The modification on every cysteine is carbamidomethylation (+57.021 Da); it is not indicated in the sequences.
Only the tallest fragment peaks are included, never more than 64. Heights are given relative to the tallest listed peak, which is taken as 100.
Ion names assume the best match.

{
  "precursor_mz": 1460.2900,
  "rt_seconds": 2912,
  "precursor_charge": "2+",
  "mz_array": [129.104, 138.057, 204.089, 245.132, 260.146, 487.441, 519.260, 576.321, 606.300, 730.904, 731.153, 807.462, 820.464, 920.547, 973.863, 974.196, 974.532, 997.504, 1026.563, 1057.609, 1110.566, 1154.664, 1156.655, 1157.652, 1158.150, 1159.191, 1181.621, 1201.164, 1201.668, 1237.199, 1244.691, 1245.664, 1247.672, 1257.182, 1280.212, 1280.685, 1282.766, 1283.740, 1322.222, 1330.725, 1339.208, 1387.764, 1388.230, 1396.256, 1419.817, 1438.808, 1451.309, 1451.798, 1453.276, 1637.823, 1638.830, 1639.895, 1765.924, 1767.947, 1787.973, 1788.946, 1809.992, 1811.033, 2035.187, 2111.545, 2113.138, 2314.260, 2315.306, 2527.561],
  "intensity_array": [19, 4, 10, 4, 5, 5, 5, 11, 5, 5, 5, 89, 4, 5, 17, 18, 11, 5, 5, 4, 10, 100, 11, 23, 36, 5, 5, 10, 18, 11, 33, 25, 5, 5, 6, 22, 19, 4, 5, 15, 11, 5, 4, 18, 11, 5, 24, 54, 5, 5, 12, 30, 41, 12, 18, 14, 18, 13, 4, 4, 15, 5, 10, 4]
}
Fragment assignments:
807.46 → y6
920.55 → y7
1057.61 → y8
1154.66 → y9
1282.77 → y10
1419.82 → y11
1639.90 → y13
820.46 → y13++
1809.99 → y15
2314.26 → y19
1157.65 → y19++
1201.16 → y20++
1280.21 → y22++
1330.73 → y23++
260.15 → b2
519.26 → b5
606.30 → b6
997.50 → b9
1110.57 → b10
1181.62 → b11
1280.69 → b12
1637.82 → b15
1765.92 → b16
2113.14 → b19
1257.18 → b22++
129.10 → y1-H2O
1322.22 → y23-NH3++
1451.31 → prec-H2O++
1451.80 → prec-NH3++
245.13 → int(PF)
576.32 → int(PFFLA)
1158.15 → y19++ isotope
1201.67 → y20++ isotope
Peptide call: MKTSASPFFLAVGYHKPHIPFRYPK - 99%
Calculated mass: 2918.5418 Da
Precursor error: +8.1 ppm
Matched intensity: 67%
Bond coverage: 15 of 24
Source protein: Iduronate 2-sulfatase (IDS, P22304)
Position in protein: 212-236
Species: Homo sapiens
Observed mass: 2918.565 Da

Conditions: In terms of species, the sample is from Homo sapiens. enzyme=trypsin. Frag. method: HCD.